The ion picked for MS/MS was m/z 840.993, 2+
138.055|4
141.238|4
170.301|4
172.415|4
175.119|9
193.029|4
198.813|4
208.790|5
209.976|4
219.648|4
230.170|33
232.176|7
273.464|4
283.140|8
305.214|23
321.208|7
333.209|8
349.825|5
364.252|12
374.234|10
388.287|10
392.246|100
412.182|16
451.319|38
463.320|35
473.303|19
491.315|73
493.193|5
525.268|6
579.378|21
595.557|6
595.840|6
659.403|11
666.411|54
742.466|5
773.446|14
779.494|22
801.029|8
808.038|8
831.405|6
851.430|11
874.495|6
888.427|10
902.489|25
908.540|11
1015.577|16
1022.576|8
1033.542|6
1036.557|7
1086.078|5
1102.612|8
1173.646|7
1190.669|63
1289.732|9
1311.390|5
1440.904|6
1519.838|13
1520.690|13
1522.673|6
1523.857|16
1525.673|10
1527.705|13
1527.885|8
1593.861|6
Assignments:
- 451.319: y1
- 579.378: y2
- 666.411: y3
- 779.494: y4
- 908.540: y5
- 1022.576: y6
- 1190.669: y8
- 595.840: y8++
- 1289.732: y9
- 392.246: b1
- 491.315: b2
- 659.403: b4
- 773.446: b5
- 902.489: b6
- 1015.577: b7
- 1102.612: b8
- 1173.646: y8-NH3
- 473.303: b2-H2O
- 364.252: a1
- 463.320: a2
- 874.495: a6
- 283.140: internal-PAN
- 412.182: internal-PANE
- 525.268: internal-PANEI
- 305.214: intact tag
Best hit: (tmtpro)-SVPANEISQK(tmtpro)
Match probability: 99%
Modifications: a TMTpro tag on the N-terminus and a TMTpro tag on K10 | Elemental formula: C61[13C]14H127N15[15N]4O23 | Monoisotopic mass: 1679.9703 Da | Explained intensity: 67% | Cleavages seen: 8 of 9 | Protein: Small ribosomal subunit protein mS31 (Mrps31, Q61733) | Measured neutral mass: 1679.971 Da | Residues the ladder does not order: P3-A4

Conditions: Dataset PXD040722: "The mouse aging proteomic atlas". Species sampled: Mus musculus. The sample: strain: C57BL/6J; genotype: wild type; mixed in run: ages 6, 15, 24 and 30 months. Protease: trypsin. Instrument | Orbitrap Fusion Lumos.